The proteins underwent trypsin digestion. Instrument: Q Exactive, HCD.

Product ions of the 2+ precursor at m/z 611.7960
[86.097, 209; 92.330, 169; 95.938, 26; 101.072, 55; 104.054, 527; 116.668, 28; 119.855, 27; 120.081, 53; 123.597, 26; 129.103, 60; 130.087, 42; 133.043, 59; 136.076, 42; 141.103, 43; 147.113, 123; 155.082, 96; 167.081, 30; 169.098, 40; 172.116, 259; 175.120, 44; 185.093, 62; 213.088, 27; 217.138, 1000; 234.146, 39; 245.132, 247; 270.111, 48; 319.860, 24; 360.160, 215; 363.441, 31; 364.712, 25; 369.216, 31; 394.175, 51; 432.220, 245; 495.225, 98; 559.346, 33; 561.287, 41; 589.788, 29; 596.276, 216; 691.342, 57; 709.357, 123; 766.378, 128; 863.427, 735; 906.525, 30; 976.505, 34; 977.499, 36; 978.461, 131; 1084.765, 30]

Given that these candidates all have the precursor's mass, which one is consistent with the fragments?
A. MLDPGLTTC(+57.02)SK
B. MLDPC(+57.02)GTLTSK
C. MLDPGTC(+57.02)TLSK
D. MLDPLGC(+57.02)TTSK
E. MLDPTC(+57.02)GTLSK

Answer: A, MLDPGLTTC(+57.02)SK. b and y ions matched in the spectrum: 12 for A, 8 for B, 9 for C, 9 for D and 8 for E.

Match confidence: 0.99
Assigned peaks: 147.113 y1+, 234.146 y2+, 394.175 y3+, 495.225 y4+, 596.276 y5+, 709.357 y6+, 766.378 y7+, 863.427 y8+, 432.220 y8++, 978.461 y9+, 245.132 b2+, 360.160 b3+, 129.103 y1-H2O+, 130.087 y1-NH3+, 691.342 y6-H2O+, 217.138 a2+, 155.082 int. PG, 185.093 int. DP-CO, 213.088 int. DP, 270.111 int. DPG, 369.216 int. PGLT, 86.097 immonium L/I, 104.054 immonium M, 133.043 immonium C(cam)